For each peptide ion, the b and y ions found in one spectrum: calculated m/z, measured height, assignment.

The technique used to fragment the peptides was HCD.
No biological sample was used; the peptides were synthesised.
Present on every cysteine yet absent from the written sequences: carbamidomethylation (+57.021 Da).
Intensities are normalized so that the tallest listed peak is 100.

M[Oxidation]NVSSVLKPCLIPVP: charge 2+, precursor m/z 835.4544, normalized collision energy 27
116.071=24.33 y(1)
215.139=3.28 y(2)
262.086=36.30 b(2)
312.192=68.12 y(3)
361.154=59.13 b(3)
425.276=6.00 y(4)
448.186=12.52 b(4)
535.218=2.80 b(5)
566.778=5.33 b(10)++
623.320=16.41 b(11)++
634.286=12.52 b(6)
679.862=14.27 b(12)++
728.389=18.15 b(13)++
747.371=23.63 b(7)
777.923=3.02 b(14)++
795.443=7.82 y(7)
875.466=10.19 b(8)
923.538=11.51 y(8)
972.518=7.18 b(9)
1036.622=9.61 y(9)
1135.691=4.41 y(10)
1222.723=7.34 y(11)
1245.633=17.98 b(11)
1309.755=25.20 y(12)
1358.717=100.00 b(12)
1408.823=3.23 y(13)
1554.838=6.17 b(14)

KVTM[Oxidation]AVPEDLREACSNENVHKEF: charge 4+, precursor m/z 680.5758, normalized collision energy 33
166.086=66.06 y(1)
228.171=25.77 b(2)
238.631=19.04 b(4)++
274.149=10.61 b(5)++
280.645=21.64 y(4)++
295.129=5.19 y(2)
323.683=10.45 b(6)++
329.218=10.78 b(3)
330.179=9.78 y(5)++
372.210=2.17 b(7)++
387.201=15.83 y(6)++
423.224=66.94 y(3)
451.722=10.17 y(7)++
476.254=34.58 b(4)
508.743=7.42 y(8)++
547.291=100.00 b(5)
552.259=4.85 y(9)++
560.283=81.41 y(4)
578.274=78.76 y(14)+++
628.837=4.68 b(11)++
646.359=70.13 b(6)
649.636=7.01 b(17)+++
659.351=20.71 y(5)
691.981=34.67 y(17)+++
693.358=5.59 b(12)++
725.004=3.93 y(18)+++
728.877=20.39 b(13)++
766.360=3.97 b(20)+++
773.394=23.97 y(6)
808.892=19.07 b(14)++
809.058=9.20 b(21)+++
831.378=9.26 y(21)+++
852.072=6.76 b(22)+++
852.408=27.02 b(15)++
866.907=10.42 y(14)++
872.455=4.01 b(8)
902.437=12.63 y(7)
909.430=19.87 b(16)++
924.421=7.64 y(15)++
973.951=11.78 b(17)++
987.482=22.68 b(9)
988.942=5.48 y(16)++
1016.480=4.63 y(8)
1030.972=11.88 b(18)++
1037.468=81.07 y(17)++
1080.507=3.01 b(19)++
1087.003=6.54 y(18)++
1122.521=10.38 y(19)++

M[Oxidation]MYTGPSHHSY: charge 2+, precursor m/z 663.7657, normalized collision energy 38
182.081=38.89 y(1)
269.113=16.81 y(2)
279.083=100.00 b(2)
364.162=5.78 y(6)++
392.672=5.86 y(7)++
406.172=84.28 y(3)
442.146=63.33 b(3)
543.231=27.12 y(4)
630.263=6.93 y(5)
727.316=35.06 y(6)
784.337=81.25 y(7)
885.385=71.14 y(8)
1048.448=50.73 y(9)

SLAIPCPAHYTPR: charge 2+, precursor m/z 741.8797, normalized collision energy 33
175.119=6.70 y(1)
201.123=44.92 b(2)
272.160=80.71 b(3)
372.693=1.59 y(6)++
385.245=3.71 b(4)
421.219=5.63 y(7)++
501.235=3.85 y(8)++
536.283=3.75 y(4)
549.761=28.34 y(9)++
606.298=5.62 b(11)++
606.303=5.62 y(10)++
673.342=3.17 y(5)
744.379=2.75 y(6)
841.432=26.51 y(7)
1001.462=5.17 y(8)
1098.515=100.00 y(9)
1211.588=2.99 b(11)
1211.599=2.99 y(10)
1282.636=2.49 y(11)

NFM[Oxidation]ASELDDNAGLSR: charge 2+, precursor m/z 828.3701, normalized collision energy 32
175.119=8.91 y(1)
262.119=30.52 b(2)
262.151=17.64 y(2)
375.235=4.63 y(3)
409.154=57.32 b(3)
432.257=20.39 y(4)
480.191=12.13 b(4)
503.294=13.61 y(5)
567.223=3.60 b(5)
617.337=38.38 y(6)
696.266=2.69 b(6)
697.814=2.84 y(13)++
732.363=38.16 y(7)
809.350=1.61 b(7)
847.390=69.73 y(8)
960.474=65.72 y(9)
1089.517=46.68 y(10)
1176.549=100.00 y(11)
1247.586=88.57 y(12)
1394.622=14.49 y(13)

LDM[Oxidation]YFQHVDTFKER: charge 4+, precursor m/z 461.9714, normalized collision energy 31
175.119=21.90 y(1)
229.118=14.31 b(2)
290.166=3.40 y(4)++
304.162=11.82 y(2)
340.690=22.62 y(5)++
344.514=7.39 y(8)+++
376.154=7.22 b(3)
398.203=7.89 y(6)++
432.257=22.42 y(3)
436.223=4.86 y(10)+++
447.738=14.21 y(7)++
490.577=11.41 y(11)+++
516.267=66.16 y(8)++
539.589=10.41 y(12)+++
577.931=12.01 y(13)+++
579.325=16.42 y(4)
580.296=20.01 y(9)++
653.831=64.99 y(10)++
680.373=20.96 y(5)
735.362=100.00 y(11)++
795.400=47.88 y(6)
894.468=24.95 y(7)
1031.527=16.37 y(8)

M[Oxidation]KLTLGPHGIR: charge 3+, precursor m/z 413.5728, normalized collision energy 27
175.119=8.58 y(1)
195.114=2.51 b(3)++
241.645=10.92 y(4)++
276.138=12.35 b(2)
288.203=2.33 y(2)
290.172=22.51 y(5)++
318.682=37.89 y(6)++
330.691=0.73 b(6)++
345.224=36.72 y(3)
375.224=31.86 y(7)++
389.222=8.65 b(3)
425.748=56.05 y(8)++
447.747=3.13 b(8)++
476.258=1.68 b(9)++
482.283=100.00 y(4)
482.290=100.00 y(9)++
490.269=5.36 b(4)
532.800=1.01 b(10)++
546.338=16.44 y(10)++
579.336=21.06 y(5)
603.353=2.31 b(5)
636.358=38.35 y(6)
660.375=8.61 b(6)
749.442=14.26 y(7)
757.428=0.90 b(7)
850.489=14.18 y(8)
963.573=1.07 y(9)

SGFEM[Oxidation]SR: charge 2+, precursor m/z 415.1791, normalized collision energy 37
145.061=40.89 b(2)
175.119=85.11 y(1)
262.151=49.02 y(2)
292.129=5.58 b(3)
343.152=4.63 y(5)++
409.186=62.89 y(3)
538.229=100.00 y(4)
685.297=11.29 y(5)
742.319=8.84 y(6)

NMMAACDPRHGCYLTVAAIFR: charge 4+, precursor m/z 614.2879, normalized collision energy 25
175.119=4.79 y(1)
218.139=2.20 y(3)++
246.091=32.30 b(2)
289.176=3.27 y(5)++
322.187=7.18 y(2)
338.711=2.02 y(6)++
377.131=12.96 b(3)
389.235=2.07 y(7)++
435.271=14.10 y(3)
448.168=3.54 b(4)
506.309=34.30 y(4)
554.296=4.85 y(14)+++
577.346=67.43 y(5)
593.579=1.84 b(15)+++
645.982=1.93 y(16)+++
669.661=10.63 y(17)+++
676.414=25.12 y(6)
693.340=39.75 y(18)+++
737.020=100.00 y(19)+++
777.462=37.48 y(7)
780.700=6.00 y(20)+++
782.799=8.26 b(13)++
794.263=2.35 b(7)
830.941=17.49 y(14)++
839.341=8.57 b(14)++
889.865=13.02 b(15)++
890.546=5.70 y(8)
939.399=4.50 b(16)++
968.469=8.54 y(16)++
974.918=1.93 b(17)++
1003.988=5.83 y(17)++
1010.436=2.60 b(18)++
1039.507=3.81 y(18)++

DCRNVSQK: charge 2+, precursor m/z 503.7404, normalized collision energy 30
147.113=40.92 y(1)
275.171=2.78 y(2)
323.142=2.40 b(5)++
362.203=14.05 y(3)
366.658=9.25 b(6)++
446.227=100.00 y(7)++
546.209=4.32 b(4)
645.277=21.80 b(5)
732.309=26.78 b(6)
860.368=29.35 b(7)

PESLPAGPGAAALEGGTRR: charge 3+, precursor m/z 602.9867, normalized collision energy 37
175.119=10.71 y(1)
227.103=29.25 b(2)
273.659=0.95 y(5)++
314.135=39.77 b(3)
331.220=0.28 y(2)
338.180=0.30 y(6)++
394.722=0.48 y(7)++
427.219=2.78 b(4)
430.241=0.37 y(8)++
465.759=0.91 y(9)++
489.289=0.51 y(4)
501.278=0.95 y(10)++
529.789=0.86 y(11)++
546.311=5.62 y(5)
578.315=10.67 y(12)++
606.826=18.19 y(13)++
642.344=12.26 y(14)++
652.330=0.55 b(7)
675.353=1.53 y(6)
690.871=100.00 y(15)++
747.413=4.31 y(16)++
788.437=1.32 y(7)
790.929=15.78 y(17)++
855.450=7.66 y(18)++
859.474=1.56 y(8)
930.512=1.47 y(9)
1001.549=0.46 y(10)
1058.570=0.60 y(11)
1155.623=0.89 y(12)
1212.644=1.04 y(13)
1283.682=0.60 y(14)
1380.734=0.45 y(15)

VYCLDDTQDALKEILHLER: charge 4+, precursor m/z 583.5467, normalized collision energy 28
175.119=6.91 y(1)
263.139=28.22 b(2)
277.656=5.17 y(4)++
304.162=1.20 y(2)
334.198=1.18 y(5)++
390.740=1.25 y(6)++
407.915=3.00 y(10)+++
417.246=7.29 y(3)
423.170=14.45 b(3)
446.258=1.21 y(11)+++
455.261=2.56 y(7)++
519.309=7.17 y(8)++
522.626=6.39 y(13)+++
536.254=1.10 b(4)
554.305=11.72 y(4)
560.969=10.35 y(14)+++
575.851=3.10 y(9)++
599.311=43.46 y(15)+++
611.369=6.18 y(10)++
637.006=55.47 y(16)+++
667.389=8.18 y(5)
668.883=13.61 y(11)++
690.349=100.00 y(17)+++
732.912=9.14 y(12)++
744.704=15.54 y(18)+++
780.473=3.26 y(6)
783.436=15.25 y(13)++
840.949=22.49 y(14)++
898.463=84.08 y(15)++
909.515=4.62 y(7)
955.005=28.20 y(16)++
1035.020=1.27 y(17)++
1037.610=4.05 y(8)

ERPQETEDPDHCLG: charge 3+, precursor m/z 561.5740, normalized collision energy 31
189.123=5.73 y(2)
256.135=4.94 b(4)++
286.151=35.13 b(2)
320.656=9.35 b(5)++
349.154=9.78 y(3)
349.650=41.28 y(6)++
371.180=18.19 b(6)++
383.204=1.89 b(3)
407.163=5.79 y(7)++
435.701=6.10 b(7)++
486.213=25.05 y(4)
511.262=38.70 b(4)
601.240=8.91 y(5)
640.305=73.39 b(5)
667.784=10.48 b(11)++
698.293=100.00 y(6)
699.286=25.68 y(12)++
741.353=31.01 b(6)
747.799=20.03 b(12)++
777.336=0.59 y(13)++
804.341=2.30 b(13)++
813.320=37.72 y(7)
870.395=19.41 b(7)
942.362=14.48 y(8)
985.422=32.30 b(8)
1043.410=6.12 y(9)
1172.452=1.15 y(10)
1197.502=3.98 b(10)

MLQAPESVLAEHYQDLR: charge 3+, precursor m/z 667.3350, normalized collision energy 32
175.119=10.66 y(1)
245.132=25.88 b(2)
288.203=100.00 y(2)
373.190=34.89 b(3)
403.230=4.20 y(3)
416.209=4.06 y(6)++
444.228=8.56 b(4)
480.730=1.14 y(7)++
516.249=4.84 y(8)++
531.289=8.14 y(4)
572.791=8.12 y(9)++
622.325=4.00 y(10)++
665.841=17.41 y(11)++
694.352=16.88 y(5)
730.362=8.04 y(12)++
735.358=1.62 b(13)++
778.889=75.88 y(13)++
814.407=26.78 y(14)++
831.411=24.52 y(6)
878.437=4.05 y(15)++
934.979=0.72 y(16)++
960.453=21.09 y(7)
1031.490=33.64 y(8)
1144.575=28.88 y(9)
1243.643=6.02 y(10)
1330.675=8.67 y(11)
1459.718=2.60 y(12)
1556.770=5.03 y(13)